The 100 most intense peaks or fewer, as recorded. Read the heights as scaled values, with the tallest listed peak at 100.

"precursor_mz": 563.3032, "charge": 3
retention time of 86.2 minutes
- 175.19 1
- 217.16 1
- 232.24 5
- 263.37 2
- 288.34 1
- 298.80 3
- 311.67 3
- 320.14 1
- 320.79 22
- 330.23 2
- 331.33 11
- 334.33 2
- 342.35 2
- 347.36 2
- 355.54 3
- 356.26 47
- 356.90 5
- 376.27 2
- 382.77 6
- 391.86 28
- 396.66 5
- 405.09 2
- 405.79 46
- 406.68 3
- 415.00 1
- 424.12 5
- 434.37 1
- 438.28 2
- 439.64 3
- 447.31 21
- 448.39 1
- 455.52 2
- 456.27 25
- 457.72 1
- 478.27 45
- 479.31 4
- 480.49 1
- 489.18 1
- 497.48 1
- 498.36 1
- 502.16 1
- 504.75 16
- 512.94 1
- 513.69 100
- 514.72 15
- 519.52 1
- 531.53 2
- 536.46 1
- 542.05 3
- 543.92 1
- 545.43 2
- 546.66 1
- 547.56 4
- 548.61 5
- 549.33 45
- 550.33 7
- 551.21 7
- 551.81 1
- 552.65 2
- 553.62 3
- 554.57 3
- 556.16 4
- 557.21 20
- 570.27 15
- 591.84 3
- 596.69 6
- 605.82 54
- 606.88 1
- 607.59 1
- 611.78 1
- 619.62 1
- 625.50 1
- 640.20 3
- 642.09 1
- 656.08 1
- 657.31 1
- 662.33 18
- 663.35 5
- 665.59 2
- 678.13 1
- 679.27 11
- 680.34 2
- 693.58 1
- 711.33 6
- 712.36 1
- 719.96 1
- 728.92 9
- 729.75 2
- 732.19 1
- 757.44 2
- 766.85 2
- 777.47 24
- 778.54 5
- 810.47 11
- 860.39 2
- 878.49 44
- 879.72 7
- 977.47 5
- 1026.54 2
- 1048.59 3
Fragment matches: b8^2 at 513.69 | b10^2 at 605.82 | b5^2 at 356.26 | b6^2 at 405.79 | y5 at 549.33 | y4 at 478.27 | y8 at 878.49 | b7^2 at 456.27 | y7 at 777.47 | b4^2 at 320.79 | b7-18^2 at 447.31 | y6 at 662.33 | b8-18^2 at 504.75 | b9^2 at 570.27 | y3 at 331.33 | b11^2 at 679.27 | b6 at 810.47 | b12^2 at 728.92 | y5 13C at 550.33 | b5 at 711.33 | y9 at 977.47 | y2 at 232.24 | y6 13C at 663.35 | y7 13C at 778.54 | y4 13C at 479.31 | y10 at 1048.59 | b13^2 at 757.44 | b8 at 1026.54 | b5 13C at 712.36
Putative peptide: (+229.16)-GHTDAVTDLAFVGR
Estimated confidence: near certain, 99%
Alternatives: none found
Modified residues: a TMT 6/10/11-plex tag on the N-terminus | Calculated monoisotopic mass: 1686.8892 Da | Error: -0.9 ppm | Explained intensity: 74% | Bonds covered: 10 of 13 | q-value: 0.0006 | Species: Paratrimastix pyriformis

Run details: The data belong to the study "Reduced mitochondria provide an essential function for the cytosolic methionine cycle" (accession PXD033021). The sample was prepared from Paratrimastix pyriformis. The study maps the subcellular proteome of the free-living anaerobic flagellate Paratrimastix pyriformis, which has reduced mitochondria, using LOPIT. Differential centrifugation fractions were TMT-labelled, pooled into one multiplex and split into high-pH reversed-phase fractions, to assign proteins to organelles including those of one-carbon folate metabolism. The sample: material: cells; tmt channels: differential centrifugation subcellular fractions (LOPIT). Protease for the digest: trypsin. Fragment spectra were generated by CID and measured on Orbitrap Fusion. Low-resolution MS/MS; allow 0.5 m/z on fragment masses.